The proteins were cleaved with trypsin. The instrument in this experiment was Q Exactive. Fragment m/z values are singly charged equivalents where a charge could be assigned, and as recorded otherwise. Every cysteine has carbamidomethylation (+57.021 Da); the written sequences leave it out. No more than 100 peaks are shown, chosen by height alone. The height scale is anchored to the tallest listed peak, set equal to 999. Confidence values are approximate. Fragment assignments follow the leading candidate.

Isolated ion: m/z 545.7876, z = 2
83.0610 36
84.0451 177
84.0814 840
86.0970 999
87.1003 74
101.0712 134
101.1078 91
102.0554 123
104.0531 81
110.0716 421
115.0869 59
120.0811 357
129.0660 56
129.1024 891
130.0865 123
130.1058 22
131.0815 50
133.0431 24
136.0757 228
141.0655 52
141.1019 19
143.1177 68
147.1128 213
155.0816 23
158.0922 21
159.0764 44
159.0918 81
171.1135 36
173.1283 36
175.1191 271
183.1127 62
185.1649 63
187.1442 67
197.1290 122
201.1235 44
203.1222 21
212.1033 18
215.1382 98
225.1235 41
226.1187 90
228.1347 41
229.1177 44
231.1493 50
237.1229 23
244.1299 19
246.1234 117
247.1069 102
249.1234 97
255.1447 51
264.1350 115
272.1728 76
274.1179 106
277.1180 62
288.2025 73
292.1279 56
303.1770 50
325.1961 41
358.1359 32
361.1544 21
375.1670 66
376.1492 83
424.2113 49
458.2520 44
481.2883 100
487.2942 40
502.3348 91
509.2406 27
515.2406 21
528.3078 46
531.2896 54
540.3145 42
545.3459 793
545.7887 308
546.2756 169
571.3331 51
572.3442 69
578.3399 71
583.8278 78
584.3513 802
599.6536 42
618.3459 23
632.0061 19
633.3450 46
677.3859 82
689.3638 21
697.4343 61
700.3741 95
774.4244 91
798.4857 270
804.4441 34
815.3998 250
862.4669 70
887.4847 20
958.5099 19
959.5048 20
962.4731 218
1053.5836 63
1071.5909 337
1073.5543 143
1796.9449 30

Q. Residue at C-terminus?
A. Arginine, R.

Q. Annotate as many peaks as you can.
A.
y1 +R 175.1191
y2 +P 272.1728
y3 +W 458.2520
y4 +I 571.3331
y5 +E 700.3741
y6 +D 815.3998
y7 +F 962.4731
y1-17 158.0922
y2-17 255.1447
a1 101.1078
precursor^2 545.7887
immonium E-18 84.0451
immonium K-17 84.0814
immonium L/I 86.0970
immonium E 102.0554
immonium F 120.0811
immonium W 159.0918
immonium L/I 13C 87.1003

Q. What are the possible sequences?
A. KFDEIWPR
Posterior probability: 0.99

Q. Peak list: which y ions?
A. y1, y2, y3, y4, y5, y6 and y7.